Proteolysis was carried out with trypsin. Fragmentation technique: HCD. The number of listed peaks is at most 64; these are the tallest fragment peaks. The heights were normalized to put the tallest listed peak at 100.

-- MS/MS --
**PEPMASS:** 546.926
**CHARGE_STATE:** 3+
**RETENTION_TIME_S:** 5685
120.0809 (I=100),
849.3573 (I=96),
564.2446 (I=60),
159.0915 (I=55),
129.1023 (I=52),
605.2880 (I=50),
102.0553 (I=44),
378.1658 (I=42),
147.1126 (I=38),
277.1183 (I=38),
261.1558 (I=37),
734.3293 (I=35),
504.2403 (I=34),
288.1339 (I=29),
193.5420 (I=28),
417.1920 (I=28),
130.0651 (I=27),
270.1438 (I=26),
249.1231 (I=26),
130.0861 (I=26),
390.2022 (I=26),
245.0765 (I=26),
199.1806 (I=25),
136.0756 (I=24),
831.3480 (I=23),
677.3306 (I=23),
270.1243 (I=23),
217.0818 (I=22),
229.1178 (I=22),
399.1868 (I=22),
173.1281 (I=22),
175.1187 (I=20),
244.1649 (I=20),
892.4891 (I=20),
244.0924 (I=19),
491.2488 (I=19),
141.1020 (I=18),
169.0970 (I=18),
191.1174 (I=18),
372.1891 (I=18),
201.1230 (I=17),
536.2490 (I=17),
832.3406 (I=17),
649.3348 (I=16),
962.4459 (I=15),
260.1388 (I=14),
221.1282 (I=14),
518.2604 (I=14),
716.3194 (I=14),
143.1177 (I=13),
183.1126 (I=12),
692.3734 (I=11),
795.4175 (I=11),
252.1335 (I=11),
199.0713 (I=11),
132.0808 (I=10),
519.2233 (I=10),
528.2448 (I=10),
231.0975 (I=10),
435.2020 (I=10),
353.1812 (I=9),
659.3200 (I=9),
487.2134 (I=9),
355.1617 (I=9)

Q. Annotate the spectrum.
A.
147.1126 → y1
261.1558 → y2
390.2022 → y3
504.2403 → y4
605.2880 → y5
734.3293 → y6
849.3573 → y7
962.4459 → y8
288.1339 → b2
435.2020 → b3
564.2446 → b4
677.3306 → b5
129.1023 → y1-H2O
130.0861 → y1-NH3
372.1891 → y3-H2O
487.2134 → y4-NH3
716.3194 → y6-H2O
831.3480 → y7-H2O
270.1243 → b2-H2O
417.1920 → b3-H2O
659.3200 → b5-H2O
260.1388 → a2
536.2490 → a4
649.3348 → a5
201.1230 → int LD-CO
217.0818 → int DE-CO
221.1282 → int TF-CO
229.1178 → int LD
231.0975 → int ET
244.0924 → int NE
245.0765 → int DE
249.1231 → int TF
277.1183 → int FE
378.1658 → int TFE
491.2488 → int TFEI
102.0553 → imm(E)
120.0809 → imm(F)
159.0915 → imm(W)

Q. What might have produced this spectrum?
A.
1. WTFEILDETNENK (99%)

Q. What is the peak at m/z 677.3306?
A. The peak at m/z 677.3306 is b5: the first 5 residues (WTFEI), charge 1+.